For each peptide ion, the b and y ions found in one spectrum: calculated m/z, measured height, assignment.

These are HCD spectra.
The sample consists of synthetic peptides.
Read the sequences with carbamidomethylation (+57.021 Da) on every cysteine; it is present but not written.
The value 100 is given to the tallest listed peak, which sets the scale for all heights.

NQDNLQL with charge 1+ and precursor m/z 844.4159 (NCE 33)
243.109 98 b2
260.160 23 y2
358.136 68 b3
472.179 79 b4
585.263 100 b5
713.321 4 b6

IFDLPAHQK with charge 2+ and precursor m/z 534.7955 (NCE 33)
147.113 37 y1
261.160 21 b2
275.171 10 y2
376.187 43 b3
412.230 26 y3
483.267 9 y4
580.320 100 y5
693.404 33 y6
808.431 67 y7
955.500 39 y8

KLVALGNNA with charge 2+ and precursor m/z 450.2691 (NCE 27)
204.098 23 y2
242.186 15 b2
291.702 3 b6(2+)
318.141 3 y3
341.255 63 b3
348.724 3 b7(2+)
375.162 11 y4
405.745 15 b8(2+)
412.292 49 b4
488.246 8 y5
525.376 100 b5
582.397 28 b6
696.440 47 b7
810.483 22 b8

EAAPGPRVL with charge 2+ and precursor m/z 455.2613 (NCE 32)
132.102 2 y1
201.087 20 b2
242.666 1 y4(2+)
272.124 2 b3
319.703 71 y6(2+)
355.221 2 y7(2+)
484.324 21 y4
541.346 48 y5
638.398 100 y6
709.436 13 y7
780.473 2 y8

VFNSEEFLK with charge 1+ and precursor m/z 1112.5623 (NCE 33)
147.113 37 y1
247.144 47 b2
260.197 37 y2
361.187 48 b3
407.265 100 y3
448.219 26 b4
536.308 97 y4
577.262 36 b5
665.350 31 y5
706.304 76 b6
752.383 45 y6
853.373 30 b7
866.425 50 y7
966.457 10 b8
1013.494 22 y8

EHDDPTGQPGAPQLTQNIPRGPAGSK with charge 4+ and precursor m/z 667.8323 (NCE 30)
267.109 3 b2
348.135 2 b6(2+)
376.646 3 b7(2+)
382.136 2 b3
385.219 1 y8(2+)
440.675 6 b8(2+)
489.202 3 b9(2+)
497.163 11 b4
516.278 6 y6
517.712 6 b10(2+)
521.958 43 y15(3+)
545.637 2 y16(3+)
553.231 3 b11(2+)
562.812 2 y11(2+)
594.215 3 b5
596.995 40 y18(3+)
613.336 11 y12(2+)
669.878 20 y13(2+)
672.379 2 y7
695.263 15 b6
733.907 10 y14(2+)
752.285 9 b7
769.432 19 y8
782.434 100 y15(2+)
817.952 8 y16(2+)
846.463 11 y17(2+)
880.343 43 b8
882.516 3 y9
894.989 52 y18(2+)
996.559 4 y10
1034.417 3 b10
1105.454 8 b11
1124.617 4 y11
1225.665 5 y12
1338.749 3 y13

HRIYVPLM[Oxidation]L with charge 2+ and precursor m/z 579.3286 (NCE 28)
132.102 3 y1
279.137 42 y2
294.167 4 b2
335.195 10 b5(2+)
383.722 33 b6(2+)
392.221 4 y3
407.251 2 b3
440.264 35 b7(2+)
489.274 43 y4
513.781 41 b8(2+)
570.315 21 b4
588.343 4 y5
669.383 100 b5
766.436 3 b6
879.520 56 b7
1026.555 4 b8